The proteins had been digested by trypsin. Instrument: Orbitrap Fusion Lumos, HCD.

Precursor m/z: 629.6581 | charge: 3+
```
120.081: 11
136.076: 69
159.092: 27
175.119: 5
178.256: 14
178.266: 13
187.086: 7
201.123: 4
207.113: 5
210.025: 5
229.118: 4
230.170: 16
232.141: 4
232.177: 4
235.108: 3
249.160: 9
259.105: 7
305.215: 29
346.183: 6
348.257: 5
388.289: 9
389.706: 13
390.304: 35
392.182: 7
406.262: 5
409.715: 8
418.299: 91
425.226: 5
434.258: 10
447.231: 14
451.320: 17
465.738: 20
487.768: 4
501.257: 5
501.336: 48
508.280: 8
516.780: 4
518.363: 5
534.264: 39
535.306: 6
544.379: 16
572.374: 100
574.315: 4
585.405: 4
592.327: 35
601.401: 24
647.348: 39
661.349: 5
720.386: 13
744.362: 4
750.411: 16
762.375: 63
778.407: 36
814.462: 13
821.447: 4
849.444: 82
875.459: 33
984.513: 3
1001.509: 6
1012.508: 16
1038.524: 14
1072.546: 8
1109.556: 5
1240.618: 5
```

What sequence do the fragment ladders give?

The neutral mass is 1885.952 Da for the 3+ precursor at m/z 629.6581.

y series, C-terminal residue first, counted from water plus a proton (19.018):
y1 175.119: +156.101 = R
y2 232.141: +57.022 = G
y3 346.183: +114.042 = N
y4 447.231: +101.048 = T
y5 534.264: +87.033 = S
y6 647.348: +113.084 = L/I
y7 762.375: +115.027 = D
y8 875.459: +113.084 = L/I
y9 1038.524: +163.065 = Y
y10 1109.556: +71.032 = A
Going from the last y ion to the whole peptide (MH+): 777.40 = an unread stretch

b ions in order from the N-terminus, measured from a proton (1.007):
b1 434.258: +433.251 = E with the terminal +304.21
b2 535.306: +101.048 = T
b3 592.327: +57.021 = G
b4 778.407: +186.080 = W
b5 849.444: +71.037 = A
b6 1012.508: +163.064 = Y
b8 1240.618: +228.110 = a gap that may be D + L/I, or E + V, or M + P (this step gives no order)

The match is the peptide (+304.21)-ETGWAYLDLSTNGR. Its calculated mass is 1885.949 Da. The mass differences alone cannot distinguish L from I.

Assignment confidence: 99%
Fragment annotation: imm. Y at 136.076, imm. W at 159.092, y1+ at 175.119, int. LS at 201.123, int. AY-CO at 207.113, int. LD at 229.118, y2+ at 232.141, int. AY at 235.108, cleaved tag at 305.215, y3+ at 346.183, int. YLD at 392.182, a1+ at 406.262, b1+ at 434.258, y4+ at 447.231, y5+ at 534.264, b2+ at 535.306, b3-H2O+ at 574.315, b3+ at 592.327, y6+ at 647.348, y7-H2O+ at 744.362, a4+ at 750.411, y7+ at 762.375, b4+ at 778.407, a5+ at 821.447, b5+ at 849.444, y8+ at 875.459, a6+ at 984.513, b6+ at 1012.508, y9+ at 1038.524, y10+ at 1109.556, b8+ at 1240.618